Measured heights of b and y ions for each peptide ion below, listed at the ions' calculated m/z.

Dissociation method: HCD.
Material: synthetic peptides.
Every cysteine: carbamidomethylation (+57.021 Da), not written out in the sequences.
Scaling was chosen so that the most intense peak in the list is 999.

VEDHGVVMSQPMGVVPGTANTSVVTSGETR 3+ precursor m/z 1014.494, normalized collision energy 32
138.587:2 (y2++), 175.119:34 (y1), 229.118:7 (b2), 276.167:72 (y2), 319.151:3 (b6++), 405.209:17 (y3)
434.205:20 (b8++), 462.231:29 (y4), 481.204:11 (b4), 538.226:24 (b5), 541.750:71 (b10++), 549.263:53 (y5)
590.277:104 (b11++), 637.294:96 (b6), 650.310:146 (y6), 655.797:43 (b12++), 684.308:286 (b13++), 733.842:131 (b14++)
736.362:129 (b7), 738.868:999 (y15++), 749.379:169 (y7), 783.376:58 (b15++), 788.402:145 (y16++), 848.447:45 (y8)
860.413:6 (b17++), 867.403:97 (b8), 910.937:8 (b18++), 935.479:112 (y9), 954.435:40 (b9), 980.494:10 (y20++)
1003.477:12 (b20++), 1036.527:57 (y10), 1082.494:340 (b10), 1097.517:3 (b22++), 1150.570:86 (y11), 1153.559:5 (y23++)
1221.607:60 (y12), 1310.587:22 (b12), 1322.655:28 (y13), 1367.608:110 (b13), 1379.676:43 (y14), 1466.677:82 (b14)
1471.703:3 (y29++), 1476.729:846 (y15), 1565.745:222 (b15), 1575.797:50 (y16), 1674.866:3 (y17), 1731.887:6 (y18)

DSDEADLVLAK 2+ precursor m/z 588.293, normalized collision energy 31
147.113:464 (y1), 203.066:807 (b2), 218.150:617 (y2), 272.197:1 (y5++), 318.093:380 (b3), 329.710:1 (y6++)
331.234:798 (y3), 365.229:2 (y7++), 430.302:339 (y4), 447.136:112 (b4), 487.264:10 (y9++), 518.173:47 (b5)
543.386:275 (y5), 633.200:58 (b6), 658.413:552 (y6), 729.451:999 (y7), 746.284:49 (b7), 845.352:30 (b8)
858.493:395 (y8), 958.436:3 (b9), 973.520:495 (y9), 1029.474:6 (b10), 1060.552:19 (y10)

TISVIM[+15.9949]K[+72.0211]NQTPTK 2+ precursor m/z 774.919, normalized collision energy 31
147.113:218 (y1), 215.139:731 (b2), 248.160:58 (y2), 302.171:379 (b3), 345.213:999 (y3), 401.239:101 (b4)
446.261:239 (y4), 488.263:8 (b8++), 514.324:24 (b5), 518.261:170 (y8++), 574.320:111 (y5), 574.803:154 (y9++)
624.337:9 (y10++), 661.359:41 (b6), 667.853:49 (y11++), 688.362:407 (y6), 724.395:15 (y12++), 888.479:314 (y7)
975.518:14 (b8), 1035.514:566 (y8), 1103.577:24 (b9), 1148.598:410 (y9), 1247.666:120 (y10), 1334.698:314 (y11)